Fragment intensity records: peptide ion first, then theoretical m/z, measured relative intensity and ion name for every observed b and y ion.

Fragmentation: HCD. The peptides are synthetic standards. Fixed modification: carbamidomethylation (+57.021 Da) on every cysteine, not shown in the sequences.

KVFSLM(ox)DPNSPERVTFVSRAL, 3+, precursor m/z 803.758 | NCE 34
132.102[3] y1+
203.139[2] y2+
228.171[7] b2+
375.239[5] b3+
446.272[5] y4+
462.271[1] b4+
524.817[5] y9++
575.355[2] b5+
637.864[5] y11++
681.380[4] y12++
692.409[2] y6+
722.391[2] b6+
738.402[1] y13++
786.928[100] y14++
793.457[4] y7+
837.417[3] b7+
844.442[4] y15++
892.525[2] y8+
917.959[4] y16++
974.501[1] y17++
1018.018[2] y18++
1091.552[4] y19++

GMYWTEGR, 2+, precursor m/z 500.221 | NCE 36
175.119[14] y1+
189.069[11] b2+
232.140[41] y2+
324.659[1] y5++
352.133[4] b3+
361.183[14] y3+
406.190[1] y6++
462.231[100] y4+
538.212[2] b4+
648.310[96] y5+
811.373[51] y6+

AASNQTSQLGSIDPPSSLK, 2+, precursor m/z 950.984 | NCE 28
147.113[2] y1+
260.197[2] y2+
344.156[2] b4+
347.229[3] y3+
472.215[5] b5+
531.314[4] y5+
573.263[3] b6+
628.366[100] y6+
743.393[12] y7+
788.353[3] b8+
856.477[3] y8+
901.437[7] b9+
1000.531[24] y10+
1113.615[10] y11+
1241.674[4] y12+
1273.602[5] b13+
1328.706[7] y13+
1429.753[7] y14+

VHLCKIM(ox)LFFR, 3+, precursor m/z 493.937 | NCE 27
175.119[5] y1+
237.135[62] b2+
322.187[6] y2+
350.219[11] b3+
376.218[2] b6++
421.733[2] y6++
469.256[7] y3+
485.781[14] y7++
565.796[37] y8++
582.340[15] y4+
622.338[100] y9++
638.344[4] b5+
690.868[9] y10++
729.375[12] y5+
842.459[10] y6+
970.554[8] y7+

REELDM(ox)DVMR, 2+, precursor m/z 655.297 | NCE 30
175.119[44] y1+
286.151[3] b2+
306.159[3] y2+
405.228[100] y3+
415.194[12] b3+
453.187[7] b7++
520.255[4] y4+
528.278[6] b4+
643.305[87] b5+
667.290[41] y5+
782.317[3] y6+
895.401[4] y7+
905.367[51] b7+
1004.435[14] b8+
1135.476[18] b9+
1153.486[11] y9+

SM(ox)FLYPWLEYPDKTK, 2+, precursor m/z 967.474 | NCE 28
235.075[20] b2+
248.160[2] y2+
376.255[2] y3+
382.143[40] b3+
491.282[1] y4+
495.227[28] b4+
588.335[16] y5+
638.832[7] y10++
658.291[13] b5+
720.364[6] y11++
751.398[11] y6+
850.440[6] y13++
880.441[6] y7+
941.423[1] b7+
993.525[6] y8+
1179.604[4] y9+
1183.549[2] b9+
1276.657[100] y10+
1346.613[1] b10+
1439.721[29] y11+
1552.805[6] y12+
1699.873[4] y13+

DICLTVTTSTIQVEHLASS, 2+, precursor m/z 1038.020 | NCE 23
229.118[15] b2+
389.149[71] b3+
502.233[32] b4+
603.281[27] b5+
643.305[21] y6+
702.349[34] b6+
742.373[18] y7+
803.397[26] b7+
870.432[23] y8+
923.964[23] y17++
1084.563[26] y10+
1272.643[35] y12+
1373.691[100] y13+
1472.759[43] y14+
1573.807[79] y15+

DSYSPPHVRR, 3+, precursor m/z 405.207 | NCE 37
175.119[86] y1+
203.066[14] b2+
284.177[18] y4++
331.220[5] y2+
332.704[87] y5++
366.130[1] b3+
381.230[100] y6++
424.746[83] y7++
430.288[6] y3+
506.278[23] y8++
549.794[5] y9++
567.347[16] y4+
664.400[38] y5+
761.453[7] y6+

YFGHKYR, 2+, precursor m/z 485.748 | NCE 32
175.119[11] y1+
302.172[33] y4++
311.139[10] b2+
330.682[49] y5++
338.182[16] y2+
368.160[3] b3+
404.217[71] y6++
466.277[32] y3+
505.219[3] b4+
603.336[15] y4+
633.314[3] b5+
660.358[100] y5+
796.378[2] b6+
807.426[22] y6+